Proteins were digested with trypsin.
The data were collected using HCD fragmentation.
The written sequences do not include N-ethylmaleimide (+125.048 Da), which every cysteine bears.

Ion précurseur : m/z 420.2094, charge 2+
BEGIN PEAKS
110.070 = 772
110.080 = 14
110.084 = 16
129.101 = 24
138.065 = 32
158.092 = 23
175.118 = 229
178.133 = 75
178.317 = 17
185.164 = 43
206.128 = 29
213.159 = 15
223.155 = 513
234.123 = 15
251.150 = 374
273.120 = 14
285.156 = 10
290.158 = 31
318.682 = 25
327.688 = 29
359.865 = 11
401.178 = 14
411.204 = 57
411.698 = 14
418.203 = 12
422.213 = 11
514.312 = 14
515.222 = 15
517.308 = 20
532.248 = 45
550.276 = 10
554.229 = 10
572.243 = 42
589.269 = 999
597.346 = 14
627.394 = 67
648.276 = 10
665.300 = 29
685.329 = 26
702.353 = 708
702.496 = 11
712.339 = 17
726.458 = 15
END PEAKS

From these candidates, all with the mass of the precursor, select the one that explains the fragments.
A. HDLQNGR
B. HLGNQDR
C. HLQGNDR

B fits best.

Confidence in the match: confident
Labelled peaks: 589.269 (y(5)) | 110.070 (H immonium) | 702.353 (y(6)) | 223.155 (a(2)) | 251.150 (b(2)) | 175.118 (y(1)) | 411.204 (prec-H2O++) | 532.248 (y(4)) | 572.243 (y(5)-NH3) | 290.158 (b(3)-H2O) | 665.300 (b(6)) | 685.329 (y(6)-NH3) | 158.092 (y(1)-NH3) | 515.222 (y(4)-NH3) | 273.120 (y(2)-NH3) | 411.698 (prec-NH3++) | 401.178 (y(3)-NH3) | 418.203 (y(3)) | 422.213 (b(4)) | 550.276 (b(5)) | 285.156 (int(LGN)) | 648.276 (b(6)-NH3)